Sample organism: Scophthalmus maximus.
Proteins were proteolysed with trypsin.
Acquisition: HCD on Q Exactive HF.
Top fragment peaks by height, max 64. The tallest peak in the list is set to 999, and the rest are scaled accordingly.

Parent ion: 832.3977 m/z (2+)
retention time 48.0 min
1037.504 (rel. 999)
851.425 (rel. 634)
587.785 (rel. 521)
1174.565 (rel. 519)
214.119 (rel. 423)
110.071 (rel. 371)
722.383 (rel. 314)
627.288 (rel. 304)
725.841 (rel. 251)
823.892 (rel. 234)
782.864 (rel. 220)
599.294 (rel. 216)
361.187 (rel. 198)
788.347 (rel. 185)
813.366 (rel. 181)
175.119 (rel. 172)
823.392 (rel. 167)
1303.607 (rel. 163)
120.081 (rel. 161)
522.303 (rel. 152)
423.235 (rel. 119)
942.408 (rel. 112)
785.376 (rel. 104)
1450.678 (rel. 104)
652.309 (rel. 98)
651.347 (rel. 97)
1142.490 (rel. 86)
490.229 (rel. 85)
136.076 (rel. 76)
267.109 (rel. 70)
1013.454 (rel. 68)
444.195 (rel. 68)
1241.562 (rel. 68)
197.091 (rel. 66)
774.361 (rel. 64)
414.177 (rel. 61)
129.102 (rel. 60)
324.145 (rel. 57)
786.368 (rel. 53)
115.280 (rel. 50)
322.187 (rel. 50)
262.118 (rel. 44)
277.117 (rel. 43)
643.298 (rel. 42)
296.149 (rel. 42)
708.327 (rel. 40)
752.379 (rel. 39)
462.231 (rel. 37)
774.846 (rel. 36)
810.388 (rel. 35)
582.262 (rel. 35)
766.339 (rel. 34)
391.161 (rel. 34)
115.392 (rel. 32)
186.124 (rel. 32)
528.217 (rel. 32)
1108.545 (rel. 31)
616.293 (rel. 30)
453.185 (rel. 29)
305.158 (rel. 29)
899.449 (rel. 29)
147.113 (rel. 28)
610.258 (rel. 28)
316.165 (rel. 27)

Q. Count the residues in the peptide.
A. It has 13 residues.

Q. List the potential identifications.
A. VNFEHWEAEVTFR (very strong)

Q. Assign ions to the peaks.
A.
110.07 → immonium H
120.08 → immonium F
175.12 → y1
186.12 → a2
197.09 → b2-17
214.12 → b2
262.12 → internal-NF
267.11 → internal-EH
277.12 → internal-FE
296.15 → internal-HW-28
305.16 → y2-17
322.19 → y2
324.15 → internal-HW
361.19 → b3
391.16 → internal-NFE
414.18 → internal-FEH
423.24 → y3
453.19 → internal-EHW
462.23 → a4
490.23 → b4
522.30 → y4
528.22 → internal-NFEH
587.79 → y9^2
599.29 → a5
610.26 → b5-17
627.29 → b5
643.30 → y10-18^2
651.35 → y5
652.31 → y10^2
722.38 → y6
725.84 → y11^2
782.86 → y12^2
785.38 → a6
813.37 → b6
823.39 → precursor-18^2
823.89 → precursor-18^2+i
851.43 → y7
942.41 → b7
1013.45 → b8
1037.50 → y8
1142.49 → b9
1174.57 → y9
1241.56 → b10
1303.61 → y10
1450.68 → y11

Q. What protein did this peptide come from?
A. L-type lectin-like domain-containing protein (F2P81_016138, A0A2U9CFY4), residues 101 to 113 (shared; other genes: 1).

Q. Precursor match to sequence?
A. Since the calculated m/z is 832.3968, the error works out to +1.1 ppm.

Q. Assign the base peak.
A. The peak at m/z 1037.504 is the ion y8, which here means the last 8 residues (WEAEVTFR), charge 1+.

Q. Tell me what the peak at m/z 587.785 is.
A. The ion y9^2 accounts for m/z 587.785: the last 9 residues (HWEAEVTFR), charge 2+.